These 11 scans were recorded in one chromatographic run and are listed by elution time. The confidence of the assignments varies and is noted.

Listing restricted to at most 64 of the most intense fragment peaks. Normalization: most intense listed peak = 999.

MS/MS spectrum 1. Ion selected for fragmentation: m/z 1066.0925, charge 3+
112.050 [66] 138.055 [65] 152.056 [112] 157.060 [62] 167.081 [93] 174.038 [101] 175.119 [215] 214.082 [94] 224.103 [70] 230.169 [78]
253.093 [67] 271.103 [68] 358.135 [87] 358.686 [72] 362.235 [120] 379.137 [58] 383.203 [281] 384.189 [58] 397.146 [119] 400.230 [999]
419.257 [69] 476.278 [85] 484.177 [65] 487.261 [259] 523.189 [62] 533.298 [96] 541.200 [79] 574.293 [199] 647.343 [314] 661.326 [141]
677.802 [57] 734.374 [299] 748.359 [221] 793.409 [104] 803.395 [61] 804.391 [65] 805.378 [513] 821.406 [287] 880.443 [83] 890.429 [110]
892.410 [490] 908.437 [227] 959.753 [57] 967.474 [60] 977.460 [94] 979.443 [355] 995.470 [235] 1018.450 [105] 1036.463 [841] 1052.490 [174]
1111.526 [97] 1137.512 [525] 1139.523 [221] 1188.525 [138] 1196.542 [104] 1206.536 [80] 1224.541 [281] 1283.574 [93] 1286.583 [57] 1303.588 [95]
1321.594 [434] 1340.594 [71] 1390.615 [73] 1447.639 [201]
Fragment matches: 175.119 [y1 +R] | 400.230 [y4 +PGA] | 487.261 [y5 +S] | 574.293 [y6 +S] | 661.326 [y7 +S] | 748.359 [y8 +S] | 805.378 [y9 +G] | 892.410 [y10 +S] | 979.443 [y11 +S] | 1036.463 [y12 +G] | 1137.512 [y13 +T] | 1224.541 [y14 +S] | 1321.594 [y15 +P] | 362.235 [b1 +(tmtpro)-G] | 419.257 [b2 +G] | 476.278 [b3 +G] | 533.298 [b4 +G] | 647.343 [b5 +N] | 734.374 [b6 +S] | 821.406 [b7 +S] | 908.437 [b8 +S] | 995.470 [b9 +S] | 1052.490 [b10 +G] | 1139.523 [b11 +S] | 1196.542 [b12 +G] | 1283.574 [b13 +S] | 1340.594 [b14 +G] | 383.203 [y4-NH3] | 1018.450 [y12-H2O] | 1206.536 [y14-H2O] | 1303.588 [y15-H2O] | 1390.615 [y16-H3PO4] | 1447.639 [y17-H3PO4] | 803.395 [b7-H2O] | 890.429 [b8-H2O] | 977.460 [b9-H2O] | 793.409 [a7] | 880.443 [a8] | 967.474 [a9] | 1111.526 [a11]
Proposed peptide: (tmtpro)-GGGGNSSSSGSGSGSGS(ph)GS(ph)PSTGSSGSSSSPGAR
How sure: tentative, 50%
Other contenders: (tmtpro)-GGGGNSSSSGSGSGS(ph)GSGS(ph)PSTGSSGSSSSPGAR (tentative, 45%)
Protein match: Aspartyl/asparaginyl beta-hydroxylase (Asph, Q8BSY0)

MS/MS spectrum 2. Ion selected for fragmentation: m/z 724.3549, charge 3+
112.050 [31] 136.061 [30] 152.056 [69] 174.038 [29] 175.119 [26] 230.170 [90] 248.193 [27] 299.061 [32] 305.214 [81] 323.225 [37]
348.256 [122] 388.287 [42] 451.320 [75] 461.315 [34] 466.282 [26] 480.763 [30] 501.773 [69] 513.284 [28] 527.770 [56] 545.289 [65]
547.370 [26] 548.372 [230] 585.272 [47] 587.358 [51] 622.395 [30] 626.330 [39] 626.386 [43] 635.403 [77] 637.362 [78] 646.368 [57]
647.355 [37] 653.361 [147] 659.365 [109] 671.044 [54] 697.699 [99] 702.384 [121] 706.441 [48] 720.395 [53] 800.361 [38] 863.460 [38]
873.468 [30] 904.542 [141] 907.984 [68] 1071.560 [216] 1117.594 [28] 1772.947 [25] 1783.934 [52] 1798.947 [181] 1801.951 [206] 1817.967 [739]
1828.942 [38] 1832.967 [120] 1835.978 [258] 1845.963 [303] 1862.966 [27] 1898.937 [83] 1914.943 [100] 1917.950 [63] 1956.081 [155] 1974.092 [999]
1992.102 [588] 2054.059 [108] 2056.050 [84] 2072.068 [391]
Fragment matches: 451.320 [y1 +K(tmtpro)] | 548.372 [y2 +P] | 635.403 [y3 +S] | 706.441 [y4 +A] | 904.542 [y6 +PT] | 461.315 [b1 +(tmtpro)-R] | 800.361 [b4 +GS(ph)D] | 637.362 [y10-H3PO4++] | 587.358 [b3-H3PO4] | 702.384 [b4-H3PO4] | 501.773 [b7-H3PO4++] | 585.272 [b8-H3PO4++] | 305.214 [intact tag]
Proposed peptide: (tmtpro)-RGS(ph)DGSRS(ph)PTASPK(tmtpro)
How sure: good, 90%
PTMs: a TMTpro tag on the N-terminus, phosphorylation on S3, phosphorylation on S8 and a TMTpro tag on K14
Protein match: E3 ubiquitin-protein ligase PDZRN3 (Pdzrn3, Q69ZS0)

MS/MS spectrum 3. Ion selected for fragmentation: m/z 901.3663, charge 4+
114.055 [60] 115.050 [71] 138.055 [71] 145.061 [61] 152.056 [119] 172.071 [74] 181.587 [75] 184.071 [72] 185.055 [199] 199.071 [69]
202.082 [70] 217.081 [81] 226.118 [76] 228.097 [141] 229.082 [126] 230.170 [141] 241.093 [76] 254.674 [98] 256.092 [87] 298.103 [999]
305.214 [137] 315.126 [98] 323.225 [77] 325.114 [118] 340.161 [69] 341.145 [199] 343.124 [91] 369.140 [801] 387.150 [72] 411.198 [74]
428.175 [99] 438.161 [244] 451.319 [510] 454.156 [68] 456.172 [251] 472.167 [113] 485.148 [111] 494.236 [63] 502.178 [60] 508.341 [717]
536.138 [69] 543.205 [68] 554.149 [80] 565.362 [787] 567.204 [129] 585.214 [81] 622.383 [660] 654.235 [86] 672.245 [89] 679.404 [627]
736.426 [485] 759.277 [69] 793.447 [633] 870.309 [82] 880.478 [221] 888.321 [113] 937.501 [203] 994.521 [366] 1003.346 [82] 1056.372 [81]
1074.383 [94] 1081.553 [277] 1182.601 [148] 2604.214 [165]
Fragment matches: 451.319 [y1 +K(tmtpro)] | 508.341 [y2 +G] | 254.674 [y2++] | 565.362 [y3 +G] | 622.383 [y4 +G] | 679.404 [y5 +G] | 736.426 [y6 +G] | 793.447 [y7 +G] | 880.478 [y8 +S] | 937.501 [y9 +G] | 994.521 [y10 +G] | 1081.553 [y11 +S] | 1182.601 [y12 +T] | 114.055 [b1 +(ac)-A] | 229.082 [b2 +D] | 554.149 [b5 +S(ph)AS] | 298.103 [b3-H3PO4] | 369.140 [b4-H3PO4] | 456.172 [b5-H3PO4] | 536.138 [b5-H2O] | 585.214 [b6-H3PO4] | 672.245 [b7-H3PO4] | 888.321 [b9-H3PO4] | 1003.346 [b10-H3PO4] | 1074.383 [b11-H3PO4] | 115.050 [int. GG] | 145.061 [int. SG] | 172.071 [int. GGG] | 184.071 [int. SGG-H2O] | 199.071 [int. SE-H2O] | 202.082 [int. SGG] | 217.081 [int. SE] | 226.118 [int. GPA] | 305.214 [intact tag]
Proposed peptide: (ac)-ADS(ph)ASESDTDAAGGGPAAM(ox)QSSC(cam)SATSGGSGGGGGGK(tmtpro)
How sure: fair, 80%
Other contenders: (ac)-ADSAS(ph)ESDTDAAGGGPAAM(ox)QSSC(cam)SATSGGSGGGGGGK(tmtpro) (speculative, 15%)
Protein match: Coiled-coil domain-containing protein 6 (Ccdc6, D3YZP9)

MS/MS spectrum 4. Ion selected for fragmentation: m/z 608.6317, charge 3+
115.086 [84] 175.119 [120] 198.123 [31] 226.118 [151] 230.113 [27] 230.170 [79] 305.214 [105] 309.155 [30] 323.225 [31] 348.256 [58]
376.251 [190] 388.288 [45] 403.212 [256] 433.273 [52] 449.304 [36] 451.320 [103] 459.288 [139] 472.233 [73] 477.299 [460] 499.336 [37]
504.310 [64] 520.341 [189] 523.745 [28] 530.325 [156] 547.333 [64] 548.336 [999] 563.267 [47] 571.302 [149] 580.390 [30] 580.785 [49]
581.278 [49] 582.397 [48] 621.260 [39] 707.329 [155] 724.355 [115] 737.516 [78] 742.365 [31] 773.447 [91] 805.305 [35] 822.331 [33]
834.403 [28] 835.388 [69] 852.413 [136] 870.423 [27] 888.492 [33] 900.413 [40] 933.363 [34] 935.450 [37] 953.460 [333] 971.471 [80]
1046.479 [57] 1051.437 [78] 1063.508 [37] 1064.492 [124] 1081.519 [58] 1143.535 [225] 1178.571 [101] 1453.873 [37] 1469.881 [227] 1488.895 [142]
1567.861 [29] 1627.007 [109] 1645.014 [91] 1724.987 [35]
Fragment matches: 175.119 [y1 +R] | 822.331 [y6] | 1051.437 [y8 +TQ] | 376.251 [b1 +(tmtpro)-A] | 477.299 [b2 +T] | 548.336 [b3 +A] | 773.447 [b5 +PQ] | 724.355 [y6-H3PO4] | 805.305 [y6-NH3] | 852.413 [y7-H3PO4] | 933.363 [y7-NH3] | 953.460 [y8-H3PO4] | 1081.519 [y9-H3PO4] | 1178.571 [y10-H3PO4] | 459.288 [b2-H2O] | 530.325 [b3-H2O] | 348.256 [a1] | 449.304 [a2] | 520.341 [a3] | 198.123 [int. PQ-CO] | 226.118 [int. PQ] | 230.113 [int. QT] | 305.214 [intact tag]
Proposed peptide: (tmtpro)-ATAPQTQHVS(ph)PM(ox)R
How sure: firm, 99%
PTMs: a TMTpro tag on the N-terminus, phosphorylation on S10 and oxidation on M12
Protein match: Elongation factor 1-delta (Eef1d, P57776)

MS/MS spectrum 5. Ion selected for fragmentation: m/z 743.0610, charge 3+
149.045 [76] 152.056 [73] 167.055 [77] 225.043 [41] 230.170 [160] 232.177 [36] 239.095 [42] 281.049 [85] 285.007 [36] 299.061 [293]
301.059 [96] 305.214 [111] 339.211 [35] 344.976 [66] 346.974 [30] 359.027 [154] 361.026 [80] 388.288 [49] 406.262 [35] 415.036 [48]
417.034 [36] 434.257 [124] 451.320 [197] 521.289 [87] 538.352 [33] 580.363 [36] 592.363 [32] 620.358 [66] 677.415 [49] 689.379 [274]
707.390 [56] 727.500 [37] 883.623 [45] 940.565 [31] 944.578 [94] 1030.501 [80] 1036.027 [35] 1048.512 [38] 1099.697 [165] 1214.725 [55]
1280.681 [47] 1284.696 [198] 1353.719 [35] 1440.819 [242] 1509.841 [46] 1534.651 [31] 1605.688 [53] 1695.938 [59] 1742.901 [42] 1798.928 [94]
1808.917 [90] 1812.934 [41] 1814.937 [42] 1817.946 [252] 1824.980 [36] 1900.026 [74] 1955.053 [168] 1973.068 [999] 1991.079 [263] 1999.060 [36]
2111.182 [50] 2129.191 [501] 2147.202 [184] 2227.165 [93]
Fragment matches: 451.320 [y1 +K(tmtpro)] | 883.623 [y2 +K(tmtpro)] | 1099.697 [y4 +SE] | 1214.725 [y5 +D] | 1440.819 [y7 +PE] | 434.257 [b1 +(tmtpro)-E] | 521.289 [b2 +S] | 620.358 [b3 +V] | 1509.841 [y8-H3PO4] | 1695.938 [y10-H3PO4] | 689.379 [b4-H3PO4] | 1030.501 [b7-H3PO4] | 406.262 [a1] | 592.363 [a3] | 2227.165 [prec] | 305.214 [intact tag]
Proposed peptide: (tmtpro)-ESVS(ph)PEDSEK(tmtpro)K(tmtpro)
How sure: firm, 99%
PTMs: a TMTpro tag on the N-terminus, phosphorylation on S4, a TMTpro tag on K10 and a TMTpro tag on K11
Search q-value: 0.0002
Protein match: Replication factor C subunit 1 (Rfc1, P35601)

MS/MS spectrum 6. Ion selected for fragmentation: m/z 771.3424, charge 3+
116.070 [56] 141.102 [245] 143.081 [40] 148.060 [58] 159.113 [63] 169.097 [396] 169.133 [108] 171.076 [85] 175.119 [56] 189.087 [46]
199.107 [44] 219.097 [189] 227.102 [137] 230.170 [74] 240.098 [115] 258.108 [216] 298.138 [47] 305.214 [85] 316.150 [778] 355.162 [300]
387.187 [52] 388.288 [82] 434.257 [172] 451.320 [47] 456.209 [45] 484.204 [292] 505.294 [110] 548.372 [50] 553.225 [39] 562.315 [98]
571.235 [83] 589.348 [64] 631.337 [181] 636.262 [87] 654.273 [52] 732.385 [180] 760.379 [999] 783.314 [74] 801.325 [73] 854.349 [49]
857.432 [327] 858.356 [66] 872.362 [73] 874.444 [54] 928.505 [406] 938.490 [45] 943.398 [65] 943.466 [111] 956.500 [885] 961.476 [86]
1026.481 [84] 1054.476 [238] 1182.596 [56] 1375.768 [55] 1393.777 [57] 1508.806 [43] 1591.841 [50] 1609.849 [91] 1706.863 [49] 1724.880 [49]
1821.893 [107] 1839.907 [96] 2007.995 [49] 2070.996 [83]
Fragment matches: 148.060 [y1 +E] | 219.097 [y2 +A] | 316.150 [y3 +P] | 387.187 [y4 +A] | 434.257 [b1 +(tmtpro)-E] | 505.294 [b2 +A] | 562.315 [b3 +G] | 858.356 [b5 +S(ph)E] | 1054.476 [b7 +PV] | 298.138 [y3-H2O] | 631.337 [b4-H3PO4] | 760.379 [b5-H3PO4] | 857.432 [b6-H3PO4] | 956.500 [b7-H3PO4] | 1182.596 [b9-H3PO4] | 1026.481 [a7] | 141.102 [int. AP-CO] | 143.081 [int. AA] | 169.097 [int. AP] | 171.076 [int. ST-H2O] | 189.087 [int. ST] | 199.107 [int. EP-CO] | 227.102 [int. EP] | 240.098 [int. EQ-H2O] | 258.108 [int. EQ] | 355.162 [int. PEQ] | 484.204 [int. PEQE] | 571.235 [int. PEQES] | 305.214 [intact tag]
Proposed peptide: (tmtpro)-EAGS(ph)EPVPEQESTEAAPAE
How sure: firm, 99%
PTMs: a TMTpro tag on the N-terminus and phosphorylation on S4
Protein match: Pre-mRNA 3'-end-processing factor FIP1 (Fip1l1, Q9D824)

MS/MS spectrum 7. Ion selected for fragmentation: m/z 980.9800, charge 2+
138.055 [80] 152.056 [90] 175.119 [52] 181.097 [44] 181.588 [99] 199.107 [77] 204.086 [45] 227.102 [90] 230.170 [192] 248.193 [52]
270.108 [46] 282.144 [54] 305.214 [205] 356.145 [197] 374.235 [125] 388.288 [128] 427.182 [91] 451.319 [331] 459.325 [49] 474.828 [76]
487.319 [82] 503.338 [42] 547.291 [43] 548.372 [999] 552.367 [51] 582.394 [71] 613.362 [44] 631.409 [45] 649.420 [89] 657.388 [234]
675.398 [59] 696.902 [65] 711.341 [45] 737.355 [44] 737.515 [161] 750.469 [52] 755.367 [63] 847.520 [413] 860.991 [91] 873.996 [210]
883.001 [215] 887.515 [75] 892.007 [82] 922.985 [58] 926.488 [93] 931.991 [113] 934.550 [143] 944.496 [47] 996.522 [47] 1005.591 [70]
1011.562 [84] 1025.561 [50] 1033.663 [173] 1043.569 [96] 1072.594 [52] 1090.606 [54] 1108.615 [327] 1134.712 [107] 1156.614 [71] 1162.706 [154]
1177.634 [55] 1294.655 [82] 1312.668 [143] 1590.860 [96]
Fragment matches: 451.319 [y1 +K(tmtpro)] | 552.367 [y2 +T] | 1011.562 [y7] | 1108.615 [y8 +P] | 1090.606 [y8-H2O] | 1177.634 [y9-H3PO4] | 487.319 [b2-H3PO4] | 755.367 [b4-H3PO4] | 931.991 [prec-H3PO4++] | 305.214 [intact tag]
Proposed peptide: (tmtpro)-S(ph)ITS(ph)PPSTSSTK(tmtpro)
How sure: good, 95%
PTMs: a TMTpro tag on the N-terminus, phosphorylation on S1, phosphorylation on S4 and a TMTpro tag on K12
Protein match: Nuclear factor 1 X-type (Nfix, P70257)

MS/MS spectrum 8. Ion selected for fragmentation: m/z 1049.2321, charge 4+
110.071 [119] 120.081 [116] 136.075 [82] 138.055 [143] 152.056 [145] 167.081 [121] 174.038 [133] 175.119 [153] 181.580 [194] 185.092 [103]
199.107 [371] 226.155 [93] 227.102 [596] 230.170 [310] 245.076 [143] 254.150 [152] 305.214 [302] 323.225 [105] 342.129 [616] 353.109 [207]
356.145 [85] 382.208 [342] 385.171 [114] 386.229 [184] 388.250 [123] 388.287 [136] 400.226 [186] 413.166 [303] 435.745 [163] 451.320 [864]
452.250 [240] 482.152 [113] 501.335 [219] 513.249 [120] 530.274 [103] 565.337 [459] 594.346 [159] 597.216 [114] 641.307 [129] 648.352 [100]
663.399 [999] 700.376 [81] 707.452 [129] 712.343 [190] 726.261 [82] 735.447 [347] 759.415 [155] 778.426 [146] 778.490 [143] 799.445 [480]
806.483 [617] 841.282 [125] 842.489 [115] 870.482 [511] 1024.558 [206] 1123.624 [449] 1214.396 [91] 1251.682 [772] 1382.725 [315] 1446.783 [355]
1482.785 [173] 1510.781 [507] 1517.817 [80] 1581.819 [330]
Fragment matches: 451.320 [y1 +K(tmtpro)] | 663.399 [y3 +PD] | 778.426 [y4 +D] | 452.250 [b1 +(tmtpro)-M(ox)] | 565.337 [b2 +L] | 799.445 [b4 +PH] | 400.226 [b4++] | 870.482 [b5 +A] | 435.745 [b5++] | 1024.558 [b7 +PG] | 1123.624 [b8 +V] | 1251.682 [b9 +Q] | 1382.725 [b10 +M] | 1510.781 [b11 +Q] | 1581.819 [b12 +A] | 501.335 [b2-CH4SO] | 735.447 [b4-CH4SO] | 806.483 [b5-CH4SO] | 1446.783 [b11-CH4SO] | 1517.817 [b12-CH4SO] | 842.489 [a5] | 1482.785 [a11] | 199.107 [int. PE-CO] | 227.102 [int. PE] | 245.076 [int. ED] | 254.150 [int. PGV] | 342.129 [int. PED] | 356.145 [int. PEE] | 382.208 [int. PGVQ] | 413.166 [int. PEDA] | 513.249 [int. PGVQM] | 641.307 [int. PGVQMQ] | 110.071 [imm H] | 305.214 [intact tag]
Proposed peptide: (tmtpro)-M(ox)LPHAPGVQMQAIPEDAIPEES(ph)GDEDEEDPDK(tmtpro)
How sure: good, 90%
PTMs: a TMTpro tag on the N-terminus, oxidation on M1, phosphorylation on S22 and a TMTpro tag on K32
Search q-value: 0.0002
Protein match: Histone deacetylase 1 (Hdac1, O09106)

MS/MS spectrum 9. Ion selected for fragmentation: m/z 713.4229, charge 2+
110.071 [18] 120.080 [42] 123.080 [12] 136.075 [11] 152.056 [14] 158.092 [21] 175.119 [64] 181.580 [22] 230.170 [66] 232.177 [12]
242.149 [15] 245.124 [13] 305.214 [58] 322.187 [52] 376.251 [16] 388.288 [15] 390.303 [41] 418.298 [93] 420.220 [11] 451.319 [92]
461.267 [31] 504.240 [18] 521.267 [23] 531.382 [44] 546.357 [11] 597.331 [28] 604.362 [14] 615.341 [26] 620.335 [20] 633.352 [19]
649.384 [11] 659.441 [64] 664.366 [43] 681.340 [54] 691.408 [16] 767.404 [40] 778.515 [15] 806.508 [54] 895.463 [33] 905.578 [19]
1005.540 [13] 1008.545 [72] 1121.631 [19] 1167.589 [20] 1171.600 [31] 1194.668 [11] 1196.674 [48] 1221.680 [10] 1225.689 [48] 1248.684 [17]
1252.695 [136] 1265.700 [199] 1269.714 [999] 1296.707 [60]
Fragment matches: 175.119 [y1 +R] | 420.220 [y4 +GTS] | 521.267 [y5 +T] | 620.335 [y6 +V] | 767.404 [y7 +F] | 895.463 [y8 +Q] | 1008.545 [y9 +L] | 418.298 [b1 +(tmtpro)-L] | 531.382 [b2 +L] | 659.441 [b3 +Q] | 806.508 [b4 +F] | 905.578 [b5 +V] | 158.092 [y1-NH3] | 245.124 [y2-NH3] | 504.240 [y5-NH3] | 390.303 [a1] | 778.515 [a4] | 120.080 [imm F] | 305.214 [intact tag]
Proposed peptide: (tmtpro)-LLQFVTGTSR
How sure: good, 90%
Other contenders: (tmtpro)-LLQFVTGSTR (speculative, 5%)
PTMs: a TMTpro tag on the N-terminus
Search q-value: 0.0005

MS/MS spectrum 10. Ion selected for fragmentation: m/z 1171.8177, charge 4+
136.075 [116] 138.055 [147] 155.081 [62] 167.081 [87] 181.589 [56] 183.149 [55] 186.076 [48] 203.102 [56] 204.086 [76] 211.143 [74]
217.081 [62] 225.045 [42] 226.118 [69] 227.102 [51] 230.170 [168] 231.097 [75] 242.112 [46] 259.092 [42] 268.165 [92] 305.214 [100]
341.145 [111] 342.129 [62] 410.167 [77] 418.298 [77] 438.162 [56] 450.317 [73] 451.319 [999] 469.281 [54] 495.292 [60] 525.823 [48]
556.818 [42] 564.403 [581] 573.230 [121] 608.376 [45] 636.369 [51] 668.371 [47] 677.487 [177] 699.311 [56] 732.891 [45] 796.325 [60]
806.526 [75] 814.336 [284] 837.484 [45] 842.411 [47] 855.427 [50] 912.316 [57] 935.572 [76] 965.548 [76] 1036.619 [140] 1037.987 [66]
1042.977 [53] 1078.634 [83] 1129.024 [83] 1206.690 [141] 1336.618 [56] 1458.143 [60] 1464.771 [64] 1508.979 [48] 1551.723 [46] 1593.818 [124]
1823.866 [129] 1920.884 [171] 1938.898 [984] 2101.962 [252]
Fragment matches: 451.319 [y1 +K(tmtpro)] | 564.403 [y2 +I] | 677.487 [y3 +L] | 806.526 [y4 +E] | 935.572 [y5 +E] | 1036.619 [y6 +T] | 837.484 [b4] | 965.548 [b5 +Q] | 1078.634 [b6 +I] | 1206.690 [b7 +Q] | 668.371 [b8++ +E] | 1464.771 [b9 +E] | 732.891 [b9++] | 1593.818 [b10 +E] | 1823.866 [b12 +DD] | 1938.898 [b13 +D] | 2101.962 [b14 +Y] | 1920.884 [b13-H2O] | 1042.977 [b14-NH3++] | 1336.618 [b20-H3PO4++] | 1458.143 [b22-H3PO4++] | 155.081 [int. PG] | 183.149 [int. PL-CO] | 203.102 [int. TE-CO] | 211.143 [int. PL] | 226.118 [int. PQ] | 231.097 [int. TE] | 242.112 [int. PGS] | 259.092 [int. EE] | 268.165 [int. GPL] | 341.145 [int. PQD] | 136.075 [imm Y] | 305.214 [intact tag]
Proposed peptide: (tmtpro)-RTFQQIQEEEDDDYPGSYS(ph)PQDPSAGPLLTEELIK(tmtpro)
How sure: fair, 75%
Other contenders: (tmtpro)-RTFQQIQEEEDDDYPGS(ph)YSPQDPSAGPLLTEELIK(tmtpro) (speculative, 20%)
Protein match: Regulation of nuclear pre-mRNA domain-containing protein 1B (Rprd1b, Q9CSU0)

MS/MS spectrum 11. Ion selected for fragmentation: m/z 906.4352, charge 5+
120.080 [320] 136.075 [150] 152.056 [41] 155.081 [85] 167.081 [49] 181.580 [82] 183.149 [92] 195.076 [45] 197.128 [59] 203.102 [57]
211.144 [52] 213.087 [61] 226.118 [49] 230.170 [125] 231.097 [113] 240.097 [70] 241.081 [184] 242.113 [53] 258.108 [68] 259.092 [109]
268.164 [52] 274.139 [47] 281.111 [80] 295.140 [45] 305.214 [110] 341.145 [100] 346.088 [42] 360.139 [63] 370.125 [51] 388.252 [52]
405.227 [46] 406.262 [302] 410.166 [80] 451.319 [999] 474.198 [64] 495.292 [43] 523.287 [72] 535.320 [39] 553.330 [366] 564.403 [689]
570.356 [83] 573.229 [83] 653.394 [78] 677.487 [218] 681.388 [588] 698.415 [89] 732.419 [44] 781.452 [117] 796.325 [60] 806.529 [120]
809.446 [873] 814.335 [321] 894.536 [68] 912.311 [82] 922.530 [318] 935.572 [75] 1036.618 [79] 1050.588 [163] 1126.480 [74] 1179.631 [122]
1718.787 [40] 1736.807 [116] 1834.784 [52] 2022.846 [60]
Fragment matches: 451.319 [y1 +K(tmtpro)] | 564.403 [y2 +I] | 677.487 [y3 +L] | 806.529 [y4 +E] | 935.572 [y5 +E] | 1036.618 [y6 +T] | 406.262 [b1 +(tmtpro)-T] | 553.330 [b2 +F] | 681.388 [b3 +Q] | 809.446 [b4 +Q] | 922.530 [b5 +I] | 1050.588 [b6 +Q] | 1179.631 [b7 +E] | 535.320 [b2-H2O] | 653.394 [a3] | 781.452 [a4] | 894.536 [a5] | 155.081 [int. PG] | 183.149 [int. PL-CO] | 203.102 [int. TE-CO] | 211.144 [int. PL] | 213.087 [int. DP] | 226.118 [int. PQ] | 231.097 [int. TE] | 240.097 [int. QE-H2O] | 241.081 [int. EE-H2O] | 242.113 [int. PGS] | 258.108 [int. QE] | 259.092 [int. EE] | 268.164 [int. GPL] | 341.145 [int. PQD] | 346.088 [int. DDD] | 360.139 [int. TEE] | 523.287 [int. PSAGPL] | 120.080 [imm F] | 136.075 [imm Y] | 305.214 [intact tag]
Proposed peptide: (tmtpro)-TFQQIQEEEDDDYPGSYS(ph)PQDPSAGPLLTEELIK(tmtpro)
How sure: tentative, 55%
Other contenders: (tmtpro)-TFQQIQEEEDDDYPGS(ph)YSPQDPSAGPLLTEELIK(tmtpro) (speculative, 15%); (tmtpro)-TFQQIQEEEDDDYPGSYSPQDPS(ph)AGPLLTEELIK(tmtpro) (speculative, 10%); (tmtpro)-TFQQIQEEEDDDY(ph)PGSYSPQDPSAGPLLTEELIK(tmtpro) (speculative, 5%)
Protein match: Regulation of nuclear pre-mRNA domain-containing protein 1B (Rprd1b, Q9CSU0)

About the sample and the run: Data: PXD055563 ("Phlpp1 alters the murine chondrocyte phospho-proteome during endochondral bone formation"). Sample: Mus musculus. Sample conditions: material: chondrocytes; extract: phosphopeptide enriched (Fe-NTA); fraction: 03. Digestion was done with trypsin. What were the spectra measured on? Orbitrap Fusion Lumos.